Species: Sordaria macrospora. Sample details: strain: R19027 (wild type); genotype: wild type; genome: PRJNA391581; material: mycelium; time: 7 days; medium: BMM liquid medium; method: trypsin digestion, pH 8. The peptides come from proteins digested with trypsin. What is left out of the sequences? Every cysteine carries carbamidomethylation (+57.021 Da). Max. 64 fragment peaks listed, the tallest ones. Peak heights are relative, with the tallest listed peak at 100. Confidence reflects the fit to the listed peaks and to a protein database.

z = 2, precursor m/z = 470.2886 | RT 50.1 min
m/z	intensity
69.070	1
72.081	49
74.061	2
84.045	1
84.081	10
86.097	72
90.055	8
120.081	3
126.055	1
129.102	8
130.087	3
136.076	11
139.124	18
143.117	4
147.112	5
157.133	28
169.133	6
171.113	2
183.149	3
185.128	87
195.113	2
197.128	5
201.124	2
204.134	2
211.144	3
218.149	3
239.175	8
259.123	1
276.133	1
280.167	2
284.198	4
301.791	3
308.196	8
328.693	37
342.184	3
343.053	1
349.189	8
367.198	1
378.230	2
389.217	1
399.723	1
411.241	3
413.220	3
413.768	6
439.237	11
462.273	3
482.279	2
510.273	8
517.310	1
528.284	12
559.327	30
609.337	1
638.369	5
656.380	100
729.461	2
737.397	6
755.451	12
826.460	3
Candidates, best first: {"LAVPPIMAK": "99%"}
Calculated monoisotopic mass: 938.5623 Da
Backbone bonds with an ion: 7 of 8
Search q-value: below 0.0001
Protein match: ARP5 protein (SMACR_00961, A0A8S8ZTG8)
Location: 77-85
Protein's organism: Sordaria macrospora
Observed mass: 938.563 Da
Order taken from the database: L1-A2
Ion assignments:
* 656.380 = y6
* 185.128 = b2
* 86.097 = L/I immonium
* 72.081 = V immonium
* 328.693 = y6^2
* 559.327 = y5
* 157.133 = a2
* 755.451 = y7
* 439.237 = int. PPIM
* 84.081 = K-17 immonium
* 510.273 = int. PPIMA
* 308.196 = int. PPI
* 129.102 = y1-18
* 349.189 = y3
* 169.133 = int. VP-28
* 197.128 = int. VP
* 147.112 = y1
* 284.198 = b3
* 143.117 = int. AV-28
* 413.220 = int. PIMA
* 211.144 = int. PI
* 130.087 = y1-17
* 462.273 = y4
* 183.149 = int. PI-28
* 218.149 = y2
* 342.184 = int. PIM
* 280.167 = y5^2
* 195.113 = int. PP
* 201.124 = y2-17
* 171.113 = int. AV
* 378.230 = y7^2